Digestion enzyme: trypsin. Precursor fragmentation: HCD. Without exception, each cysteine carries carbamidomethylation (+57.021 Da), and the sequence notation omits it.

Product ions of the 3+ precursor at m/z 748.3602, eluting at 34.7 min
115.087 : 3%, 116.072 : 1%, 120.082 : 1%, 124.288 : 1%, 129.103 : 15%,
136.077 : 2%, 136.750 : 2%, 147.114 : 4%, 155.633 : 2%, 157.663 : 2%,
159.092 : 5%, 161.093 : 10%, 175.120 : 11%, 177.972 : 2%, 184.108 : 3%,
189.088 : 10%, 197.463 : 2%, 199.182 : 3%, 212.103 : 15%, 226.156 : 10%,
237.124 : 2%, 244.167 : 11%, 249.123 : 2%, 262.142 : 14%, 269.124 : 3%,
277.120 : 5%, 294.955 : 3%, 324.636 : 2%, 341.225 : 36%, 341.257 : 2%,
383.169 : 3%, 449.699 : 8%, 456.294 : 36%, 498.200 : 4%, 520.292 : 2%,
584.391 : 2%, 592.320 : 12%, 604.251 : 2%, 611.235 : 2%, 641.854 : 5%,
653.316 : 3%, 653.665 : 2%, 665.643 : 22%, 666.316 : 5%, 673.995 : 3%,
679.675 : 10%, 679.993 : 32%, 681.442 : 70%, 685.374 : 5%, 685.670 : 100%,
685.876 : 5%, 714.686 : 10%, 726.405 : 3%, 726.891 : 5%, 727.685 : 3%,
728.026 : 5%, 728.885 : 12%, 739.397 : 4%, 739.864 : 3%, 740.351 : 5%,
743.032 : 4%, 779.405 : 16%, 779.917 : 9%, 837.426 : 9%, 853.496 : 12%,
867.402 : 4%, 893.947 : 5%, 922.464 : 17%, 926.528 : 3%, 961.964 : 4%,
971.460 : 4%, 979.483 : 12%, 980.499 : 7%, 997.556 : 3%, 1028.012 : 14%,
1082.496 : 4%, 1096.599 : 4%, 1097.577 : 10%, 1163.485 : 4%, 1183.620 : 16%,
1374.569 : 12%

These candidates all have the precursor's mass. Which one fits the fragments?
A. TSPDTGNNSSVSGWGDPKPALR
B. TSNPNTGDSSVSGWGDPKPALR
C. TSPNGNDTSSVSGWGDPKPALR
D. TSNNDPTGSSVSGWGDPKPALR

It's C: TSPNGNDTSSVSGWGDPKPALR. Per candidate, the matched b and y ions number 16 for A, 16 for B, 19 for C and 15 for D.

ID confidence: near certain
Fragment assignments: [(159.09, "imm W"), (161.09, "a2"), (175.12, "y1"), (184.11, "int. PN-CO"), (189.09, "b2"), (212.10, "int. PN"), (226.16, "int. PK"), (269.12, "int. PNG"), (341.23, "y6++"), (383.17, "int. PNGN"), (456.29, "y4"), (498.20, "int. PNGND"), (520.29, "y9++"), (584.39, "y5"), (592.32, "y11++"), (641.85, "y12++"), (681.44, "y6"), (685.37, "y13++"), (685.67, "y20+++"), (685.88, "y13++ isotope"), (714.69, "y21+++"), (728.89, "y14++"), (779.41, "y15++"), (853.50, "y8"), (893.95, "y17++"), (922.46, "y18++"), (979.48, "y19++"), (1028.01, "y20++"), (1096.60, "y10"), (1183.62, "y11")]